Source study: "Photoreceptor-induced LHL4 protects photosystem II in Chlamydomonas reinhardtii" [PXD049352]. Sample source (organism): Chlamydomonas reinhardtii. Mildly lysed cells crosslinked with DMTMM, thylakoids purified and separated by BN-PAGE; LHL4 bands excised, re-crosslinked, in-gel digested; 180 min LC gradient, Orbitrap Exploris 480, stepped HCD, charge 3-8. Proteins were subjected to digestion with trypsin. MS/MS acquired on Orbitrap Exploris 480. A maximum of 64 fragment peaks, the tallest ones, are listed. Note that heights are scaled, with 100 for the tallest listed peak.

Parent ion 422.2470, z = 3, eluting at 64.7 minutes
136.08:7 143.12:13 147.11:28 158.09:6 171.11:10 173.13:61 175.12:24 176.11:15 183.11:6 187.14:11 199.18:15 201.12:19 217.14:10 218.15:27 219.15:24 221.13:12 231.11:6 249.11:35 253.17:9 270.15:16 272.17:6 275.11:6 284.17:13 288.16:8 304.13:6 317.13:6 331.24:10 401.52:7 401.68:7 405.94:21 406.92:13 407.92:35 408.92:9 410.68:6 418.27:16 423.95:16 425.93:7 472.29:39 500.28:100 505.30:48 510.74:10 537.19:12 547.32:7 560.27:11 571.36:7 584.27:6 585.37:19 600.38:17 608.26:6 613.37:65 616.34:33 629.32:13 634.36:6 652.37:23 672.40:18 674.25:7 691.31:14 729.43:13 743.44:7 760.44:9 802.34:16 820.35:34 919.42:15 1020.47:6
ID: LRTELFSSLAK - 0.99
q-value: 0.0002 | Taxon: Chlamydomonas reinhardtii | Order not shown by the fragments: L1-E4
Peaks accounted for:
m/z 147.11: y1 +K
m/z 218.15: y2 +A
m/z 331.24: y3 +L
m/z 418.27: y4 +S
m/z 505.30: y5 +S
m/z 652.37: y6 +F
m/z 500.28: b4
m/z 613.37: b5 +L
m/z 760.44: b6 +F
m/z 201.12: y2-NH3
m/z 634.36: y6-H2O
m/z 253.17: b2-NH3
m/z 472.29: a4
m/z 585.37: a5
m/z 270.15: int SSL-H2O
m/z 288.16: int SSL